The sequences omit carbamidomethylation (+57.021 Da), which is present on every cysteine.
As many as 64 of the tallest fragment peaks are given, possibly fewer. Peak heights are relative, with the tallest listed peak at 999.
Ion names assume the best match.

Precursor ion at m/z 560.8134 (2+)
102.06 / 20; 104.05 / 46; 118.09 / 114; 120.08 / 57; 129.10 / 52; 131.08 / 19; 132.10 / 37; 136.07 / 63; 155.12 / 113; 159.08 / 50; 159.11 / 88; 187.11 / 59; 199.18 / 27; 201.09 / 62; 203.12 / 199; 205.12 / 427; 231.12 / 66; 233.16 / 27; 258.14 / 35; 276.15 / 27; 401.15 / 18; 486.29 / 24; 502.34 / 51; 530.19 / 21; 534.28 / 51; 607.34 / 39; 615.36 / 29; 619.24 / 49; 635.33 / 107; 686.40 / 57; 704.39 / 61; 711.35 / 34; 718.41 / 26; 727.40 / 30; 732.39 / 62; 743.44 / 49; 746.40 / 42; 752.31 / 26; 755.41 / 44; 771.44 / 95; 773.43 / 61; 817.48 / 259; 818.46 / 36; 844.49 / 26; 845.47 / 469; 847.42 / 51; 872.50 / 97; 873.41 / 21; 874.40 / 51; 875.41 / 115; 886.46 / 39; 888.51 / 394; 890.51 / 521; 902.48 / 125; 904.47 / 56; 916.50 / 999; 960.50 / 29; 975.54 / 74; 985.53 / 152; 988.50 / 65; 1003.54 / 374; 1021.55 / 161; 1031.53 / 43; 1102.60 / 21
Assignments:
ion	m/z
Imm-M	104.05
y1	118.09
Imm-F	120.08
AS-CO internal	131.08
AS internal	159.08
y2-H2O	187.11
a2	203.12
y2	205.12
b2	231.12
y3-H2O	258.14
y3	276.15
y5	486.29
b4	534.28
a5	607.34
b5	635.33
a6	704.39
b6	732.39
y7	743.44
b7	845.47
y8-H2O	872.50
a8	888.51
y8	890.51
b8	916.50
a9	975.54
b9-H2O	985.53
b9	1003.54
y9	1021.55
Top candidate: VMFRTPLASV 0.99
Calculated mass: 1119.6111 Da; Error: +1.1 ppm; Explained intensity: 70%; Backbone bonds with an ion: 9 of 9; Order not fixed by the main ion series: none

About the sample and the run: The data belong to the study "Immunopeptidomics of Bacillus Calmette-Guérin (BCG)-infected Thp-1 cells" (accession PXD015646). Data were acquired on peptides that had not been treated with a protease. The mass spectrometer used for acquisition was Orbitrap Fusion Lumos.